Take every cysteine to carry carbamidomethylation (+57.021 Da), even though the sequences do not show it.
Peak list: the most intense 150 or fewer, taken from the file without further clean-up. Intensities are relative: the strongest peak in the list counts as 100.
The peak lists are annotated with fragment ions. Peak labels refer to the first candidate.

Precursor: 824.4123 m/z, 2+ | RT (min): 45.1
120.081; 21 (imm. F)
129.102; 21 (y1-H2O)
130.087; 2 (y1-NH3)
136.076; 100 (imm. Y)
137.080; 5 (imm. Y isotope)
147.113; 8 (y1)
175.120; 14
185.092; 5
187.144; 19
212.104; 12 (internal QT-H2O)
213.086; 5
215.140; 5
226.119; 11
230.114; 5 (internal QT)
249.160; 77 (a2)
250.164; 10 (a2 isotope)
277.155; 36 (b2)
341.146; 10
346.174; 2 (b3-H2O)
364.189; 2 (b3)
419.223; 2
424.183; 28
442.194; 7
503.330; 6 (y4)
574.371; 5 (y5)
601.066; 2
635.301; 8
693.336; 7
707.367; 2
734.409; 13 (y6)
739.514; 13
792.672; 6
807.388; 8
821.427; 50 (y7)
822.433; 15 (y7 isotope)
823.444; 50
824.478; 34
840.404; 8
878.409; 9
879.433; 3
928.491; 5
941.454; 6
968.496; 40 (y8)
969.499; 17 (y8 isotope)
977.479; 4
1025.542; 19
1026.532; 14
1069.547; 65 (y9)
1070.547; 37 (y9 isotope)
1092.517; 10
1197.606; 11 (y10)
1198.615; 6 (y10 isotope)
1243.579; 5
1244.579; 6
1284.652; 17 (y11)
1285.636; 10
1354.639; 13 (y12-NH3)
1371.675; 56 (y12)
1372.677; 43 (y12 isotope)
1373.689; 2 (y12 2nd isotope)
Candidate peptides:
1. YLSSQTFSCASLRK, 0.99
Formula: C71H114N20O23S; Calculated mass: 1646.8086 Da; Error: +0.9 ppm; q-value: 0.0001; Precursor neutral mass: 1646.810 Da; Stretches of unproven order: Y1-L2, S11-R13

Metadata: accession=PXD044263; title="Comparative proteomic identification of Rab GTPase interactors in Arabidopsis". Species of origin: Arabidopsis thaliana. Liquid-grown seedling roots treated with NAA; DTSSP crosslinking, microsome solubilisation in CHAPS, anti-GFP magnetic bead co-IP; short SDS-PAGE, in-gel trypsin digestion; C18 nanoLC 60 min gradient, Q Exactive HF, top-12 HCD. Proteolysis: trypsin.